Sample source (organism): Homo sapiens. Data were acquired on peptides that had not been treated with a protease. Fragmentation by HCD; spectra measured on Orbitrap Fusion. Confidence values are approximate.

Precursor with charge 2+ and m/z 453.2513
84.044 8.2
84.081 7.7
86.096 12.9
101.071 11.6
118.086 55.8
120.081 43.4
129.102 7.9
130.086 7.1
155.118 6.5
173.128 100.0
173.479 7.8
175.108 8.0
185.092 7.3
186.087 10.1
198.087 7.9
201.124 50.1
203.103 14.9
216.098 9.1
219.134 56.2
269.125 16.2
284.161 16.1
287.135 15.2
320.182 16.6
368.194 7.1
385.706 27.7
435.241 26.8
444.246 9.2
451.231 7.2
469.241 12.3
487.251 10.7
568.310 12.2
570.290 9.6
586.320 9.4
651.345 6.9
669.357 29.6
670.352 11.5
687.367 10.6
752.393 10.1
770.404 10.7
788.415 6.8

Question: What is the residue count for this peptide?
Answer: Peptide length = 9 residues.

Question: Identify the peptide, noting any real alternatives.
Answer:
1) NATTVVTTV (probable)

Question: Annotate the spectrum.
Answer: [(118.086, "y1"), (175.108, "int. TT-CO"), (185.092, "int. TT-H2O"), (186.087, "b2"), (201.124, "y2-H2O"), (203.103, "int. TT"), (219.134, "y2"), (269.125, "b3-H2O"), (287.135, "b3"), (320.182, "y3"), (444.246, "parent-H2O 2+"), (469.241, "b5-H2O"), (487.251, "b5"), (568.310, "b6-H2O"), (586.320, "b6"), (669.357, "b7-H2O"), (687.367, "b7"), (770.404, "b8-H2O"), (788.415, "b8")]